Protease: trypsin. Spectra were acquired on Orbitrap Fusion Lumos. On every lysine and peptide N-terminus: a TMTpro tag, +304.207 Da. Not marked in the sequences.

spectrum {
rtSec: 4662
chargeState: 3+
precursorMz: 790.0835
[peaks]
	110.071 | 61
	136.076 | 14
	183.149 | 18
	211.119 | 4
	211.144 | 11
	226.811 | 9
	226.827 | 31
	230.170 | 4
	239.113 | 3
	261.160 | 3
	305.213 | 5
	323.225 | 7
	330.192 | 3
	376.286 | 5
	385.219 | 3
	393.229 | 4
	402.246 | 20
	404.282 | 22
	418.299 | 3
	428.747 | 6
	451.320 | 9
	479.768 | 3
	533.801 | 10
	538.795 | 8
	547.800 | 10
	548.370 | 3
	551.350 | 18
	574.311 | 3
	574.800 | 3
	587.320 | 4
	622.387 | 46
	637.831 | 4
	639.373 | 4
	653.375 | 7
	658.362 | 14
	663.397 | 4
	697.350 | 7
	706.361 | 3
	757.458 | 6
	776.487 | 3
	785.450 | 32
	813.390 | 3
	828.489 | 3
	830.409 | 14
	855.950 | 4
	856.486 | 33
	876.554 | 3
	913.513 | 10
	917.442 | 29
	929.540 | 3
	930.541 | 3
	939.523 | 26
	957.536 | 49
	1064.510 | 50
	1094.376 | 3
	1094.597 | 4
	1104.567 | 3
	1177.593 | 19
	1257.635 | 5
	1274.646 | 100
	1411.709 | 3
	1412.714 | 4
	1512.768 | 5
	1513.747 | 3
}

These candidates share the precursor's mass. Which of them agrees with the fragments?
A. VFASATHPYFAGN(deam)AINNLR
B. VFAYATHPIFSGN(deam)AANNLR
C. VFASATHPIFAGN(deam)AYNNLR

It's B: VFAYATHPIFSGN(deam)AANNLR.

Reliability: probable
Annotation: [(110.07, "Imm-H"), (136.08, "Imm-Y"), (183.15, "internal-PI-CO"), (211.12, "internal-TH-CO"), (211.14, "internal-PI"), (239.11, "internal-TH"), (261.16, "internal-IF"), (305.21, "tag ion"), (376.29, "a1"), (385.22, "y3-NH3"), (402.25, "y3"), (404.28, "b1"), (538.80, "b7-H2O 2+"), (547.80, "b7 2+"), (551.35, "b2"), (587.32, "y5"), (622.39, "b3"), (637.83, "y12 2+"), (658.36, "y6"), (697.35, "y13-H2O 2+"), (706.36, "y13 2+"), (757.46, "a4"), (785.45, "b4"), (813.39, "y8-NH3"), (828.49, "a5"), (830.41, "y8"), (855.95, "b13 2+"), (856.49, "b5"), (917.44, "y9"), (929.54, "a6"), (930.54, "a6 isotope"), (939.52, "b6-H2O"), (957.54, "b6"), (1064.51, "y10"), (1094.60, "b7"), (1177.59, "y11"), (1274.65, "y12"), (1411.71, "y13"), (1412.71, "y13 isotope")]